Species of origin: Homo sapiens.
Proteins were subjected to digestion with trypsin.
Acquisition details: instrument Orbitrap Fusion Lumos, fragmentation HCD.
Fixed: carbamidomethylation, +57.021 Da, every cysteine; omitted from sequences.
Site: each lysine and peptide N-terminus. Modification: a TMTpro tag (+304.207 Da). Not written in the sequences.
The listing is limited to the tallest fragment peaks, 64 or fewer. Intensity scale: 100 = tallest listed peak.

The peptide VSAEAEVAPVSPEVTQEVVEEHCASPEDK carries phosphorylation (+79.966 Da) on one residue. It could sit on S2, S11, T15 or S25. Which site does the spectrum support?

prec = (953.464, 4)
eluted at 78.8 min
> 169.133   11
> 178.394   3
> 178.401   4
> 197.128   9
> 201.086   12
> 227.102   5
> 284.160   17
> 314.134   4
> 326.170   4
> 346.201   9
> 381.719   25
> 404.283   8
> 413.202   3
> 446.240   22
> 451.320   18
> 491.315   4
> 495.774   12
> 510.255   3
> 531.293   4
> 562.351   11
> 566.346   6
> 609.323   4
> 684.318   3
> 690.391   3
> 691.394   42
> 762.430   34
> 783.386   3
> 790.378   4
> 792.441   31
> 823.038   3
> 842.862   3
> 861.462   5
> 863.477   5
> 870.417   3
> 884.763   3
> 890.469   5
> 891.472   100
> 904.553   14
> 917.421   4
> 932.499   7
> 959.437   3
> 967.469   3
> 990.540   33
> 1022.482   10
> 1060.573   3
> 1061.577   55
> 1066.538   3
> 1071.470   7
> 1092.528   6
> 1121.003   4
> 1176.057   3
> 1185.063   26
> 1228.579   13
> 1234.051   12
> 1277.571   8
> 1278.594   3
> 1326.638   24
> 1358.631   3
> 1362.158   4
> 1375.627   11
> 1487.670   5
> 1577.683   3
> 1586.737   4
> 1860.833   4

The position is S25, as in VSAEAEVAPVSPEVTQEVVEEHCAS[Phospho]PEDK. y11²⁺ at 842.862 and y5 at 959.437 will fit S25 but will not fit T15. Fits S25, not S11: y15²⁺ at 1071.470, y16²⁺ at 1121.003 and y18²⁺ at 1234.051. Placement on S25 fits b4 at 691.394, b6 at 891.472 and b8 at 1061.577; placement on S2 does not.

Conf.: 0.99
Marked peaks: 169.133 [int PV-CO], 197.128 [int PV], 201.086 [int AE], 227.102 [int PE], 284.160 [int PVS], 314.134 [int SPE], 326.170 [int PEV], 404.283 [b1], 413.202 [int VSPE], 451.320 [y1], 491.315 [b2], 510.255 [int PVSPE], 562.351 [b3], 566.346 [y2], 609.323 [int PVSPEV], 684.318 [int PEVTQE], 691.394 [b4], 762.430 [b5], 792.441 [y4], 823.038 [y18³⁺], 842.862 [y11²⁺], 861.462 [y5-H3PO4], 863.477 [a6], 891.472 [b6], 917.421 [y21³⁺], 932.499 [y6-H3PO4], 959.437 [y5], 990.540 [b7], 1022.482 [y15-H3PO4²⁺], 1061.577 [b8], 1071.470 [y15²⁺], 1092.528 [y7-H3PO4], 1121.003 [y16²⁺], 1185.063 [y18-H3PO4²⁺], 1228.579 [y19-H3PO4²⁺], 1234.051 [y18²⁺], 1277.571 [y19²⁺], 1326.638 [y21-H3PO4²⁺], 1358.631 [y9-H3PO4], 1362.158 [y22-H3PO4²⁺], 1375.627 [y21²⁺], 1487.670 [y10-H3PO4], 1586.737 [y11-H3PO4]